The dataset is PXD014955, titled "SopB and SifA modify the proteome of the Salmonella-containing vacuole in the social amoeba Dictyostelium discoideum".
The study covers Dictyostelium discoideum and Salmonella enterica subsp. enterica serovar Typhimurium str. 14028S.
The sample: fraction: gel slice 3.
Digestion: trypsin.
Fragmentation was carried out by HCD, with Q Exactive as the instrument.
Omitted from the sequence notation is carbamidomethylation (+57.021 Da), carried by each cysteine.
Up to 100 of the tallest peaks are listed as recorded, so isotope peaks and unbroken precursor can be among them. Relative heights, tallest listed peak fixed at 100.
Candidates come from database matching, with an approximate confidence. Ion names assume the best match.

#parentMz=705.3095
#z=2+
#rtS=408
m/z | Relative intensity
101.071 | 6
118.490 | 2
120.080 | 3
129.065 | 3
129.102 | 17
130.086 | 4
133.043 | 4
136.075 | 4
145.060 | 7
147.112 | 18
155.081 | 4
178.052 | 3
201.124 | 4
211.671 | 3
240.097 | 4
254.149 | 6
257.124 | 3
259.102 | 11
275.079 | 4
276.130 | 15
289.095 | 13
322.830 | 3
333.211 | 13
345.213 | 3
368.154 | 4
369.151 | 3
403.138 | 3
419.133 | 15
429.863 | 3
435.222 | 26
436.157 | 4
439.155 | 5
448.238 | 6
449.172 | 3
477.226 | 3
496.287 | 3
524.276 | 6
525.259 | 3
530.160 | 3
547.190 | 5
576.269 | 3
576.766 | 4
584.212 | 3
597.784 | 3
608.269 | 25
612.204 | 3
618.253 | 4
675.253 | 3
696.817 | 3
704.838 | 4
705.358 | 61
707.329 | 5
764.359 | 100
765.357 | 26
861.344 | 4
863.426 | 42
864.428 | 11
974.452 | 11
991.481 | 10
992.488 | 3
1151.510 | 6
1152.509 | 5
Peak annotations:
y1 +K: 147.112
y3 +SV: 333.211
y4 +D: 448.238
y5 +C: 608.269
y6 +V: 707.329
y7 +G: 764.359
y8 +V: 863.426
y9 +Q: 991.481
y10 +C: 1151.510
b2 +SG: 145.060
b3 +N: 259.102
b4 +C: 419.133
b5 +Q: 547.190
y1-H2O: 129.102
y1-NH3: 130.086
y9-NH3: 974.452
b5-NH3: 530.160
NC internal: 275.079
CQ internal: 289.095
NCQ internal: 403.138
imm(Q): 101.071
imm(C(cam)): 133.043
y7 M+1: 765.357
y8 M+1: 864.428
y9 M+1: 992.488
y10 M+1: 1152.509
Matches:
* SGNCQVGVCDSVK (confidence 0.99)
Modifications: only the fixed ones; Molecular formula: C54H92N18O22S2; Matched intensity: 63%; Bond coverage: 10 of 12; Source protein: Protein psiI (psiI, Q54I92); Protein's organism: Dictyostelium discoideum; Order not shown by the fragments: S1-G2, S11-V12